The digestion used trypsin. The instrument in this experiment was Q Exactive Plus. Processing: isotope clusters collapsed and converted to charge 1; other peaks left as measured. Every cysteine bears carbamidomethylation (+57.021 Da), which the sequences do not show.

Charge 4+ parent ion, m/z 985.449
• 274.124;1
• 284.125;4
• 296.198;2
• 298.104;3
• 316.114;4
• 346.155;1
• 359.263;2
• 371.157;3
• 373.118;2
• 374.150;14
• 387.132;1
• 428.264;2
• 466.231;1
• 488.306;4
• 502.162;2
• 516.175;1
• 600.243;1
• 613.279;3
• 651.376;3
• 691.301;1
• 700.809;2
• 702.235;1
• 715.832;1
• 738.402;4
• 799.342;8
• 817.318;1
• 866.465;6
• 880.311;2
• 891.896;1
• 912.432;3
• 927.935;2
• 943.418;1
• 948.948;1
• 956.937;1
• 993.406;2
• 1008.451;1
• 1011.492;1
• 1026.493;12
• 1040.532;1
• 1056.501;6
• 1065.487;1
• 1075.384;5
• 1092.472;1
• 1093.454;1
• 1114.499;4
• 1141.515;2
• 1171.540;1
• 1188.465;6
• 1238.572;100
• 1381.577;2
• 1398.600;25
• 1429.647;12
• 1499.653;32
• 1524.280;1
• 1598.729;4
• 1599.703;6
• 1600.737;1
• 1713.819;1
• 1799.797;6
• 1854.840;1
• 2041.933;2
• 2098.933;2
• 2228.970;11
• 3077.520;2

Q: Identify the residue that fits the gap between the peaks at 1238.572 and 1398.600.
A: The observed gap, 160.028, agrees with the residue mass of cysteine (C) with carbamidomethylation, 160.031.

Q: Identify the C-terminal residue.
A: It is lysine (K).

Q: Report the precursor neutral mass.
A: The calculation (m/z − 1.00728) × 4 returns 3937.767 Da.

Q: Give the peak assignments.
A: y3 +LVK at 359.263, y4 +E at 488.306, y5 +Y at 651.376, y6 +S at 738.402, y8 +GA at 866.465, y9 +C at 1026.493, y10 +D at 1141.515, y11 +P at 1238.572, y12 +C at 1398.600, y13 +T at 1499.653, y14 +V at 1598.729, y21²⁺ at 1171.540, b3 +VNC at 374.150, b5 +PE at 600.243, b9 at 1075.384, b10 +I at 1188.465, b12 +KI at 1429.647, b16 at 1799.797, b17²⁺ +I at 956.937, b18 +E at 2041.933, b19 +G at 2098.933, b20²⁺ +E at 1114.499, y12-NH3 at 1381.577, y12-NH3²⁺ at 691.301, y33-NH3²⁺ at 1854.840, b16-NH3²⁺ at 891.896, a3 at 346.155, int(PAD) at 284.125, int(DAE-H2O) at 298.104, int(DAE) at 316.114, int(PADS) at 371.157, int(CPD) at 373.118, int(CPE) at 387.132, int(PECD) at 502.162, int(PADSIE) at 613.279

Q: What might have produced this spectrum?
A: VNCPECDAEIKIPADSIEGEIVTCPDCGASYELVK
How sure: 99%

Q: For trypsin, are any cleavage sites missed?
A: 1, on the C-terminal side of K11.

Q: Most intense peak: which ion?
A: The ion y11 accounts for m/z 1238.572: the last 11 residues (PDCGASYELVK), charge 1+.